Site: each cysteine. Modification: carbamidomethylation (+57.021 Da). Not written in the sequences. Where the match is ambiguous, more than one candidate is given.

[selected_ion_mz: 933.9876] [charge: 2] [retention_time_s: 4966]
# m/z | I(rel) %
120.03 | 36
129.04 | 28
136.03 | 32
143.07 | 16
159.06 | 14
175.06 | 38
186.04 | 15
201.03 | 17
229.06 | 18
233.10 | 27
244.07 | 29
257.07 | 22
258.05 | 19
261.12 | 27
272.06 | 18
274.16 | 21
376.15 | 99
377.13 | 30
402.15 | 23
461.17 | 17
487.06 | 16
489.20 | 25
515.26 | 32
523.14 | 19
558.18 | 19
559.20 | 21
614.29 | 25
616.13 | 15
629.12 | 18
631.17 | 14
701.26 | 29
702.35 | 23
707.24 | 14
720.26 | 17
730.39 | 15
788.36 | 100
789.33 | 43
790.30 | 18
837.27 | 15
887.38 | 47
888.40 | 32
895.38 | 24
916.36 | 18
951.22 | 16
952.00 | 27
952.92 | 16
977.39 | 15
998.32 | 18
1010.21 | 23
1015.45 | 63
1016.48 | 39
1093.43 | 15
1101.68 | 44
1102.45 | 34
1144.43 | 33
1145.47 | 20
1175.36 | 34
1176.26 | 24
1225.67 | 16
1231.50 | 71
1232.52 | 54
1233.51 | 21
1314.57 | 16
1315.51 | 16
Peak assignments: y1 +R (175.06); y2 +V (274.16); y3 +Q (402.15); y4 +L (515.26); y5 +V (614.29); y6 +S (701.26); y7 +S (788.36); y8 +V (887.38); y9 +Q (1015.45); y10 +E (1144.43); y11 +S (1231.50); b2 +LF (261.12); b3 +D (376.15); b4 +L (489.20); y2-NH3 (257.07); b2-NH3 (244.07); a2 (233.10); a4 (461.17); imm F (120.03); b3 13C (377.13); y7 13C (789.33); y8 13C (888.40); y9 13C (1016.48); y10 13C (1145.47); y11 13C (1232.52)
Best hit: LFDLM(+15.99)SEQVSSVLQVR (confidence 99%)
Mods: oxidation on M5 | Elemental formula: C81H135N21O27S | Intensity explained: 56% | Bonds covered: 14 of 15 | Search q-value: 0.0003 | Source protein: Vacuolar protein sorting-associated protein 35 (A0A913X772) | Position in protein: 326-341 | Order not fixed by the main ion series: L1-F2

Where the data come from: Sample: Exaiptasia diaphana. enzyme=trypsin. Measured on Orbitrap Fusion Lumos (HCD). The fragment scans are low resolution (about ±0.5 m/z).